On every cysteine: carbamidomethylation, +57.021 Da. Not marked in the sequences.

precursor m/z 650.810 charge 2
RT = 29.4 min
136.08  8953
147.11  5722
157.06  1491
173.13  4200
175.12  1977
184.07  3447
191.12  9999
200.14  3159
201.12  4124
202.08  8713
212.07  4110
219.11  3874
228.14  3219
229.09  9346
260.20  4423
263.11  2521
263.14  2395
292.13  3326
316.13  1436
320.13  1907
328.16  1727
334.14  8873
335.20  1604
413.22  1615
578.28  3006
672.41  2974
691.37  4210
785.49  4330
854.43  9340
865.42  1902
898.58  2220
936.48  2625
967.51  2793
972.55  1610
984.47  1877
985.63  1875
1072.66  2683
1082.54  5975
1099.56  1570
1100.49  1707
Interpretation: SNYAEDFVDIK
Confidence: 99%
Alternatives: -
Bond coverage: 4 of 10; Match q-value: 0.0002
Explained peaks:
- 136.08: imm Y
- 202.08: b2
- 147.11: y1
- 260.20: y2
- 184.07: b2-H2O
- 936.48: y8
Looks chimeric with: AFDIYLNESTK [z=2] - b2 219.11, b3 334.14, y3 335.20, y5 578.28, y6 691.37, y7 854.43, y8 967.51, y9 1082.54

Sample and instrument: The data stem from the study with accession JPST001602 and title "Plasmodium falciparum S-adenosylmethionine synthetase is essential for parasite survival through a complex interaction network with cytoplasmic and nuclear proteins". Sample conditions: organism: Plasmodium falciparum; strain: NF54; extract: streptavidin pull-down of biotinylated proteins; method: nanoLC-MS/MS Orbitrap Exploris 480 DDA positive mode. The protease used was trypsin. Acquired with HCD fragmentation.